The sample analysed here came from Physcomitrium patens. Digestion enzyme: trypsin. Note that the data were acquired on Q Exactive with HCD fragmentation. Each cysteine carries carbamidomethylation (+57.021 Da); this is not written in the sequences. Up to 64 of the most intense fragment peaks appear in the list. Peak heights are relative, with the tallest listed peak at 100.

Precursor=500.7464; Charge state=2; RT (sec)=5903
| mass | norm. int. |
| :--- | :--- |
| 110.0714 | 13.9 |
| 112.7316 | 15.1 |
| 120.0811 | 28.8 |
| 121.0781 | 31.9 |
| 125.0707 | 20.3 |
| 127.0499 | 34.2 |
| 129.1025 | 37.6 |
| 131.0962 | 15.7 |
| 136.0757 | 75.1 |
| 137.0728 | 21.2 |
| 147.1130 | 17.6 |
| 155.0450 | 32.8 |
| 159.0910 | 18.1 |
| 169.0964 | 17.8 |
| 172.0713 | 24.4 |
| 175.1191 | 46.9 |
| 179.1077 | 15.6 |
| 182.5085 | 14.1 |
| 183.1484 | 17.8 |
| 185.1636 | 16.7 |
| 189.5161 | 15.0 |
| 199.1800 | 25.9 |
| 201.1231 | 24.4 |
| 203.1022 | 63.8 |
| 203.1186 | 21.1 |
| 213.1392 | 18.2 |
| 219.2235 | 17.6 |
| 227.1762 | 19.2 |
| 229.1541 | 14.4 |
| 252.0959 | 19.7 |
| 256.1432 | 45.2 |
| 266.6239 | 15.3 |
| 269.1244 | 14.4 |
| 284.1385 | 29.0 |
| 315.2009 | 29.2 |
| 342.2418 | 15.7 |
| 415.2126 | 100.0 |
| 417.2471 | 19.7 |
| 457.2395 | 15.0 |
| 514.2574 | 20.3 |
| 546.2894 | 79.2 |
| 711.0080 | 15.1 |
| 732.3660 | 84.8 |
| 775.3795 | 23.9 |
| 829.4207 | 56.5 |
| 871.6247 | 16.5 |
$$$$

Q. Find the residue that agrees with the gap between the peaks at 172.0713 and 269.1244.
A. They sit 97.0531 apart, and that matches proline (P) (residue mass 97.0528).

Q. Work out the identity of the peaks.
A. 175.1191 is y1+, 417.2471 is y3+, 546.2894 is y4+, 732.3660 is y5+, 829.4207 is y6+, 415.2126 is y6++, 172.0713 is b2+, 269.1244 is b3+, 155.0450 is b2-NH3+, 252.0959 is b3-NH3+, 159.0910 is imm W

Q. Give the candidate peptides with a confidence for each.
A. GNPWEIER - confident

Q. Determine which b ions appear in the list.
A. b2 and b3.

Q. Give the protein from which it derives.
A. Alpha-1,4 glucan phosphorylase (LOC112277884, A0A2K1L1I6), residues 385 to 392 (other genes whose proteins hold it: 1).